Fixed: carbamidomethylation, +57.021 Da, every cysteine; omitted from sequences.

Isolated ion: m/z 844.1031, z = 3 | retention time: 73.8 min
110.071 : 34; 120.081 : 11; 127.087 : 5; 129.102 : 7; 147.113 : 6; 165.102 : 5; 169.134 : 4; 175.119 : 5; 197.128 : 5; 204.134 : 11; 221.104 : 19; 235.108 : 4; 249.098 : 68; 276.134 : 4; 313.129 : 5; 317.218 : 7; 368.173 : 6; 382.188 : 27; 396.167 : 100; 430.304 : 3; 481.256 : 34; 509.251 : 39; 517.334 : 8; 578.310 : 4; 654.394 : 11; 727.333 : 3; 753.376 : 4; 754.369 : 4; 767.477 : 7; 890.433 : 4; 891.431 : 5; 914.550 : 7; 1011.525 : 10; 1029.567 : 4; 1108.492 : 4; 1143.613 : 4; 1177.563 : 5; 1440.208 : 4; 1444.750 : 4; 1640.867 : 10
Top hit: [Gln->pyro-Glu]-QHFIPFHPVTAENDFLHSLLGK, 0.99
Chemical formula: C120H172N30O31; Mass error: +2.8 ppm; Bonds covered: 16 of 21; Organism: Homo sapiens; Measured neutral mass: 2529.287 Da; Order not fixed by the main ion series: Q1-H2, P5-F6, P8-V9, T10-E12
Assigned peaks: y1+ = 147.113, y2+ = 204.134, y3+ = 317.218, y4+ = 430.304, y5+ = 517.334, y6+ = 654.394, y7+ = 767.477, y8+ = 914.550, y9+ = 1029.567, y10+ = 1143.613, y13+ = 1444.750, y15+ = 1640.867, y18++ = 1011.525, b2+ = 249.098, b3+ = 396.167, b4+ = 509.251, b6+ = 753.376, b7+ = 890.433, y1-H2O+ = 129.102, a2+ = 221.104, a3+ = 368.173, a4+ = 481.256, int. PV-CO = 169.134, int. PV = 197.128, int. PFH = 382.188, int. PFHPV = 578.310, immonium H = 110.071, immonium F = 120.081

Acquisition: The material is from Homo sapiens. Sample conditions: clinical group: histologically normal; time: adult; material: CD4+ T cells; extract: SDS-PAGE gel protein fractionation; method: gel fractionation, LTQ Orbitrap Velos; fraction: 37. The digesting enzyme was trypsin. Frag. method: HCD.